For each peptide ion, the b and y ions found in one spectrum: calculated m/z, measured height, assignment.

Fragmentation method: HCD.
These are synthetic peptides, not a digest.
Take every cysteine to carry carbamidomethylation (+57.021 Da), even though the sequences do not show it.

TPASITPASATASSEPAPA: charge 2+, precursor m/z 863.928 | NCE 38
187.108 [100%] [y2]
199.108 [4%] [b2]
258.145 [4%] [y3]
270.145 [5%] [b3]
355.198 [6%] [y4]
357.177 [6%] [b4]
470.261 [5%] [b5]
571.309 [6%] [b6]
739.398 [3%] [b8]
826.430 [2%] [b9]
897.468 [3%] [b10]

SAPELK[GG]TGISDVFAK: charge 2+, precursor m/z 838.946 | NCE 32
147.113 [15%] [y1]
159.076 [4%] [b2]
218.150 [30%] [y2]
256.129 [3%] [b3]
365.218 [27%] [y3]
385.172 [8%] [b4]
464.287 [15%] [y4]
498.256 [7%] [b5]
579.314 [5%] [y5]
590.322 [5%] [y10^2+]
646.864 [12%] [y11^2+]
666.346 [20%] [y6]
740.394 [5%] [b6]
759.912 [100%] [y13^2+]
795.430 [5%] [y14^2+]
836.451 [35%] [y8]
937.499 [69%] [y9]
1098.579 [3%] [b10]
1179.637 [31%] [y10]
1292.721 [15%] [y11]
1421.763 [8%] [y12]

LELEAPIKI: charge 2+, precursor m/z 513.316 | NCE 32
132.102 [5%] [y1]
243.134 [100%] [b2]
260.197 [36%] [y2]
356.218 [8%] [b3]
373.281 [3%] [y3]
392.252 [3%] [y7^2+]
470.334 [52%] [y4]
485.261 [3%] [b4]
541.371 [42%] [y5]
556.298 [3%] [b5]
653.350 [3%] [b6]
670.413 [30%] [y6]
783.497 [83%] [y7]
894.529 [8%] [b8]
912.540 [29%] [y8]

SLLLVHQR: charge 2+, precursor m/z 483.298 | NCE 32
175.119 [12%] [y1]
201.123 [79%] [b2]
270.156 [10%] [y4^2+]
303.178 [14%] [y2]
314.207 [43%] [b3]
326.698 [20%] [y5^2+]
383.240 [29%] [y6^2+]
427.292 [7%] [b4]
439.782 [4%] [y7^2+]
440.236 [59%] [y3]
526.360 [2%] [b5]
539.305 [89%] [y4]
652.389 [100%] [y5]
765.473 [88%] [y6]

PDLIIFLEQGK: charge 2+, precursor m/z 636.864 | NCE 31
147.113 [12%] [y1]
204.134 [7%] [y2]
213.087 [73%] [b2]
326.171 [100%] [b3]
332.193 [16%] [y3]
439.255 [32%] [b4]
461.235 [14%] [y4]
552.339 [9%] [b5]
574.320 [18%] [y5]
699.408 [6%] [b6]
721.388 [55%] [y6]
834.472 [77%] [y7]
941.534 [2%] [b8]
947.556 [28%] [y8]
1060.640 [16%] [y9]
1175.667 [16%] [y10]

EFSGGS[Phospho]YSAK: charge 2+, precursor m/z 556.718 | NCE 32
147.113 [100%] [y1]
218.150 [35%] [y2]
277.118 [26%] [b2]
305.182 [63%] [y3]
375.147 [12%] [y7^2+]
418.663 [22%] [y8^2+]
468.245 [34%] [y4]
635.244 [10%] [y5]
692.265 [15%] [y6]
749.287 [75%] [y7]
836.319 [79%] [y8]

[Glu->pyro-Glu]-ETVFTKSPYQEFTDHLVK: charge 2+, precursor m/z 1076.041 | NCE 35
147.113 [20%] [y1]
213.087 [3%] [b2]
246.181 [17%] [y2]
312.155 [51%] [b3]
359.265 [23%] [y3]
459.224 [67%] [b4]
496.324 [83%] [y4]
560.271 [88%] [b5]
611.351 [21%] [y5]
640.320 [3%] [y10^2+]
646.812 [4%] [b11^2+]
688.366 [4%] [b6]
688.846 [8%] [y11^2+]
712.399 [19%] [y6]
732.362 [5%] [y12^2+]
775.398 [79%] [b7]
796.409 [10%] [y13^2+]
846.933 [5%] [y14^2+]
859.467 [26%] [y7]
872.451 [4%] [b8]
896.912 [21%] [b15^2+]
920.467 [4%] [y15^2+]
953.455 [12%] [b16^2+]
988.510 [18%] [y8]
1035.515 [7%] [b9]
1116.568 [16%] [y9]
1163.573 [4%] [b10]
1279.632 [13%] [y10]
1292.616 [7%] [b11]
1376.684 [100%] [y11]
1463.717 [72%] [y12]
1591.812 [17%] [y13]
1655.759 [20%] [b14]
1692.859 [9%] [y14]

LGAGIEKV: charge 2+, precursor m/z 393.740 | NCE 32
118.086 [8%] [y1]
171.113 [93%] [b2]
242.150 [17%] [b3]
244.658 [2%] [y4^2+]
246.181 [84%] [y2]
299.171 [22%] [b4]
308.687 [2%] [y6^2+]
375.224 [46%] [y3]
488.308 [10%] [y4]
545.329 [37%] [y5]
616.366 [30%] [y6]
669.393 [1%] [b7]
673.388 [100%] [y7]

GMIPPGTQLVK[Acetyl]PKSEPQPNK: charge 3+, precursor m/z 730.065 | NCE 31
147.113 [11%] [y1]
189.069 [15%] [b2]
261.156 [1%] [y2]
302.153 [5%] [b3]
358.208 [25%] [y3]
512.775 [4%] [y9^2+]
583.320 [15%] [y5]
597.828 [1%] [y10^2+]
712.362 [5%] [y6]
799.394 [8%] [y7]
818.457 [8%] [y14^2+]
846.968 [5%] [y15^2+]
895.471 [41%] [b9]
927.489 [3%] [y8]
944.020 [100%] [y17^2+]
1024.542 [19%] [y9]
1194.648 [5%] [y10]
1293.716 [3%] [y11]

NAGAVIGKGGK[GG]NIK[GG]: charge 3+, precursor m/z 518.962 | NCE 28
186.087 [31%] [b2]
243.109 [11%] [b3]
261.156 [25%] [y1]
314.146 [12%] [b4]
374.240 [6%] [y2]
413.214 [3%] [b5]
486.783 [4%] [y7^2+]
488.283 [3%] [y3]
515.294 [16%] [y8^2+]
526.298 [2%] [b6]
571.836 [39%] [y9^2+]
621.370 [34%] [y10^2+]
647.865 [3%] [b13^2+]
656.888 [34%] [y11^2+]
685.399 [100%] [y12^2+]
720.918 [19%] [y13^2+]
730.421 [2%] [y4]
787.442 [2%] [y5]
844.464 [8%] [y6]
972.559 [2%] [y7]
1029.580 [14%] [y8]
1142.664 [2%] [y9]